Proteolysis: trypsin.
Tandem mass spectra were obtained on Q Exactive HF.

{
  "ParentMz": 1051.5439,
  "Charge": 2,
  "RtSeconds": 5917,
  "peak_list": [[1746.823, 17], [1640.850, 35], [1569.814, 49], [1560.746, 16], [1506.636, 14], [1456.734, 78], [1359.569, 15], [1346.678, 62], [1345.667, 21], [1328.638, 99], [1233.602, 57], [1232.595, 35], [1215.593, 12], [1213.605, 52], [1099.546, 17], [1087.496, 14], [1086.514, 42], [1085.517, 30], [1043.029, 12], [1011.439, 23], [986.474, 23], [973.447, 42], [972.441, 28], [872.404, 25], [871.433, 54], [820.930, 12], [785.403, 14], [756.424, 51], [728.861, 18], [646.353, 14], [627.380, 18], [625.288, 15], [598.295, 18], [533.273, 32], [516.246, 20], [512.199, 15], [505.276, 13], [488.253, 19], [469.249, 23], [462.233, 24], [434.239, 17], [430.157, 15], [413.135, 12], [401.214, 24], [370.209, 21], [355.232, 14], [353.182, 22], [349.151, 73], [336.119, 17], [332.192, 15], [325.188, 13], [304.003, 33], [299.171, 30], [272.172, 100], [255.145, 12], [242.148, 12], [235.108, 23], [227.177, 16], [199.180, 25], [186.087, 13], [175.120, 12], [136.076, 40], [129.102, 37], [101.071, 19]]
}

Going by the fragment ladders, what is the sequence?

The neutral mass of the precursor (m/z 1051.5439, 2+) is 2101.073 Da.

y series, reading in from the C-terminus, initial value water plus a proton (19.018):
y1 175.120: +156.102 = R
y2 272.172: +97.052 = P
y3 401.214: +129.042 = E
y5 627.380: +226.166 = a mass that would fit L/I + L/I
y6 756.424: +129.044 = E
y8 986.474: +230.050 = a mass that would fit D + D
y9 1099.546: +113.072 = L/I
y10 1213.605: +114.059 = N
y11 1328.638: +115.033 = D
y12 1456.734: +128.096 = K
y13 1569.814: +113.080 = L/I
y14 1640.850: +71.036 = A
Intact peptide (MH+) less the final y ion: 461.23 = a stretch of undetermined residues

With a proton (1.007) as the starting point, the b ladder from the N-terminus reads:
b2 235.108: +234.101 = a gap, perhaps A + Y, or F + S, or H + P
b3 349.151: +114.043 = N
b4 462.233: +113.082 = L/I
b5 533.273: +71.040 = A
b6 646.353: +113.080 = L/I

Putting the steps together: <234.101>NLALKDNL<230.050>E<226.166>EPR. This is not a full sequence. I and L are not distinguished.

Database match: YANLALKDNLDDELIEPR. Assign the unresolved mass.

- YA: calculated 234.100, observed 234.101
- DD: calculated 230.054, observed 230.050
- LI: calculated 226.168, observed 226.166
Its calculated mass is 2101.069 Da, and the precursor gives 2101.073.

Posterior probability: 99%
Matched peaks: 136.076 -> imm(Y), 175.120 -> y1, 186.087 -> internal AN, 199.180 -> internal LI-CO, 227.177 -> internal LI, 235.108 -> b2, 255.145 -> y2-NH3, 272.172 -> y2, 299.171 -> internal ANL, 349.151 -> b3, 370.209 -> internal ANLA, 401.214 -> y3, 434.239 -> a4, 462.233 -> b4, 505.276 -> a5, 516.246 -> b5-NH3, 533.273 -> b5, 598.295 -> y10-H2O++, 627.380 -> y5, 646.353 -> b6, 728.861 -> y12++, 756.424 -> y6, 785.403 -> y13++, 820.930 -> y14++, 986.474 -> y8, 1043.029 -> parent-NH3++, 1099.546 -> y9, 1213.605 -> y10, 1328.638 -> y11, 1346.678 -> b12, 1456.734 -> y12, 1569.814 -> y13, 1640.850 -> y14